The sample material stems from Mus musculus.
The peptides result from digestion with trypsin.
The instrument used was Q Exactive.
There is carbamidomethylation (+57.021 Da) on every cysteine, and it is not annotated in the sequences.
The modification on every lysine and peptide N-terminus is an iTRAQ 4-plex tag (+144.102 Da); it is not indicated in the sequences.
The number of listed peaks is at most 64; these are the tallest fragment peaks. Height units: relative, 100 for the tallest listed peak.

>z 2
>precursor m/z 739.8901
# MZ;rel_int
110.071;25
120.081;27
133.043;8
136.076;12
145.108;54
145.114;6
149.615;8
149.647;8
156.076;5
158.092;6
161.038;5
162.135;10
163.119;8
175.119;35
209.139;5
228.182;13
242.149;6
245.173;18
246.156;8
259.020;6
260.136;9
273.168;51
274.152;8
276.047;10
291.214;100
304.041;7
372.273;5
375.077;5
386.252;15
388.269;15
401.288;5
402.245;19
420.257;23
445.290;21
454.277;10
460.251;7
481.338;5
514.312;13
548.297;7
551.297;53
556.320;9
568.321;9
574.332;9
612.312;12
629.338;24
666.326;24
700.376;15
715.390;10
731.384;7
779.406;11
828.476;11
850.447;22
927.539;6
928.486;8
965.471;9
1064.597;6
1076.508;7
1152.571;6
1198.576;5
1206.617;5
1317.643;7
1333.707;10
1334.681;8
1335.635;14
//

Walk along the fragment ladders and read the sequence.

Precursor m/z 739.8901 at 2+ works out to 1477.766 Da neutral mass.

The y ions, taken from the C-terminus, build up from water plus a proton (19.018):
y1 291.214: +272.196 = K(+144.10)
y2 420.257: +129.043 = E
y3 551.297: +131.040 = M
y4 666.326: +115.029 = D
y5 779.406: +113.080 = L/I
y6 850.447: +71.041 = A
y7 965.471: +115.024 = D
y9 1206.617: +241.146 = a gap that fits L/I + Q (order open)
Between the last y ion and the whole peptide (MH+): 272.16 = Q with the terminal +144.10

The b ladder begins at 1.007 (a proton) and is read from the N-terminus:
b1 273.168: +272.161 = Q with the terminal +144.10
b2 386.252: +113.084 = L/I
b3 514.312: +128.060 = Q
b4 629.338: +115.026 = D
b5 700.376: +71.038 = A
b7 928.486: +228.110 = a gap that fits D + L/I, or E + V, or M + P (order open)
Subtracting water and the last b ion from MH+: 532.28 = a stretch of undetermined residues

So the match is QIQDAIDMEK, and its mass works out to 1477.769 Da. The steps do not tell L from I, so the letters chosen there are not shown by the ladders.

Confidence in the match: 99%
Identified fragments:
  291.214 y1
  420.257 y2
  551.297 y3
  666.326 y4
  779.406 y5
  850.447 y6
  965.471 y7
  1206.617 y9
  273.168 b1
  386.252 b2
  514.312 b3
  629.338 b4
  700.376 b5
  928.486 b7
  402.245 y2-H2O
  1076.508 y8-NH3
  612.312 b4-NH3
  245.173 a1
  731.384 precursor-NH3(2+)
  242.149 internal-IQ
  145.108 tag ion